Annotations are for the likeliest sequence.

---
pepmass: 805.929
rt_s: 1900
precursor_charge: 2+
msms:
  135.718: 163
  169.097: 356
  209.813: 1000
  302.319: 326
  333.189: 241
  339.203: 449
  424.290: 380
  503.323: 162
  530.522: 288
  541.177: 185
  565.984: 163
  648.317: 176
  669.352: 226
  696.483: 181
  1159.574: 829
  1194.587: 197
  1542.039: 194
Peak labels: [(1159.574, "y12"), (339.203, "b4"), (169.097, "b2"), (333.189, "y3")]
Peptide call: PALGLPANVSATADGTR
Certainty: fairly confident
Modified residues: none
From protein: Small ribosomal subunit protein uS7 domain-containing protein (G6F51_012091, A0A9P6XX44)
Species: Rhizopus oryzae
Order taken from the database: P1-A2, L3-G4, P6-D14, G15-R17

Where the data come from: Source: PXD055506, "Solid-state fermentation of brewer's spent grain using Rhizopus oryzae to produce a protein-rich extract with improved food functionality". Species in the dataset: Hordeum vulgare and Rhizopus arrhizus. Recorded for this sample: treatment: solid-state fermentation with Rhizopus oryzae; material: brewer's spent grain. The proteins had been digested by trypsin. Precursors were fragmented using HCD; instrument: Q Exactive HF.